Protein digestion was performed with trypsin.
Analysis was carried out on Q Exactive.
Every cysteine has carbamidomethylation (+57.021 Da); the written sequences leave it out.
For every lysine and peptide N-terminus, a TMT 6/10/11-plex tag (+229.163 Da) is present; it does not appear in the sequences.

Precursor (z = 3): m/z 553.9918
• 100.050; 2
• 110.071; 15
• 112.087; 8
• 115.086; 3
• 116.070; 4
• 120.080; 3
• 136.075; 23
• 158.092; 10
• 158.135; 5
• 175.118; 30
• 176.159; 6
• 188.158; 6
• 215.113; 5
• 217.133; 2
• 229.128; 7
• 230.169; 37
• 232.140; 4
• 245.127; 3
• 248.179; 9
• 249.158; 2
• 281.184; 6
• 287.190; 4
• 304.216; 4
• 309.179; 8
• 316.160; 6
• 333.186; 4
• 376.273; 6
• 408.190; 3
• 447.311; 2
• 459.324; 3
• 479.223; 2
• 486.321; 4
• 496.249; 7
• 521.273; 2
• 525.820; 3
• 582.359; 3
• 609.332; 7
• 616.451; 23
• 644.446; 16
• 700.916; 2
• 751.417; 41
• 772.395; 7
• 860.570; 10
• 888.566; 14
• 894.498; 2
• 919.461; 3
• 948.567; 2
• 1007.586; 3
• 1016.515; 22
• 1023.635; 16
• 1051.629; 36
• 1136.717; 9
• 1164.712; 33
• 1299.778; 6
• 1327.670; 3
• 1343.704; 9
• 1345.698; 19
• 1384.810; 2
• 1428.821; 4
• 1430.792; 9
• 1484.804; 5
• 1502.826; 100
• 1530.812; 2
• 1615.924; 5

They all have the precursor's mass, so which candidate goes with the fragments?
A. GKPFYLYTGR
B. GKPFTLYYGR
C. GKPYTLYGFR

A fits best. b and y ions with a match: 14 for A, 9 for B and 5 for C.

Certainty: 0.99
Matched peaks: 112.087: imm(R-NH3), 120.080: imm(F), 136.075: imm(Y), 158.092: y1-NH3, 175.118: y1, 215.113: y2-NH3, 230.169: cleaved tag, 232.140: y2, 287.190: b1, 316.160: y3-NH3, 333.186: y3, 408.190: internal PFY, 479.223: y4-NH3, 496.249: y4, 521.273: internal PFYL, 609.332: y5, 616.451: a2, 644.446: b2, 772.395: y6, 860.570: a4, 888.566: b4, 919.461: y7, 1016.515: y8, 1023.635: a5, 1051.629: b5, 1136.717: a6, 1164.712: b6, 1428.821: b8